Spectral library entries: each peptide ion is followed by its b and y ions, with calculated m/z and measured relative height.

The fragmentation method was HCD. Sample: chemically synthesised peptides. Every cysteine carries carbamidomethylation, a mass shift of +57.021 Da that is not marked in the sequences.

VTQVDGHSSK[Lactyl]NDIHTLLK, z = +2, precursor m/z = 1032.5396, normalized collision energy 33
147.113/33 (y1)
201.123/20 (b2)
260.197/35 (y2)
329.182/59 (b3)
373.281/52 (y3)
474.329/86 (y4)
611.388/73 (y5)
724.472/41 (y6)
732.894/27 (y12 2+)
737.358/58 (b7)
761.405/36 (y13 2+)
795.879/72 (b14 2+)
818.918/31 (y14 2+)
824.390/71 (b8)
846.403/80 (b15 2+)
902.945/25 (b16 2+)
911.422/26 (b9)
1111.538/23 (b10)
1240.690/61 (y10)
1327.722/72 (y11)
1340.608/100 (b12)
1453.692/68 (b13)
1464.781/30 (y12)
1521.802/39 (y13)
1590.751/29 (b14)
1636.829/27 (y14)

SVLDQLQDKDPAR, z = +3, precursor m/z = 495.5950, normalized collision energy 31
175.119/57 (y1)
187.108/76 (b2)
293.669/2 (y5 2+)
300.192/5 (b3)
343.209/100 (y3)
415.212/25 (y7 2+)
458.236/17 (y4)
471.754/7 (y8 2+)
535.783/28 (y9 2+)
571.788/2 (b10 2+)
586.331/16 (y5)
593.297/43 (y10 2+)
649.839/84 (y11 2+)
656.361/6 (b6)
701.358/25 (y6)
784.420/1 (b7)
829.416/16 (y7)
899.447/1 (b8)
942.500/10 (y8)
1142.569/1 (b10)

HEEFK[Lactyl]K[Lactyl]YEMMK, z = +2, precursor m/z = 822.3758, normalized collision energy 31
147.113/97 (y1)
267.109/100 (b2)
278.153/58 (y2)
396.151/23 (b3)
409.194/48 (y3)
472.230/41 (b6 2+)
538.236/26 (y4)
543.220/26 (b4)
551.270/3 (y7 2+)
553.761/40 (b7 2+)
618.283/15 (b8 2+)
624.804/2 (y8 2+)
689.325/1 (y9 2+)
701.300/48 (y5)
743.336/54 (b5)
749.323/2 (b10 2+)
753.846/5 (y10 2+)
901.416/33 (y6)
943.452/20 (b6)
1101.532/37 (y7)
1106.515/15 (b7)
1235.558/35 (b8)
1248.600/19 (y8)
1366.598/14 (b9)
1377.643/31 (y9)
1506.685/29 (y10)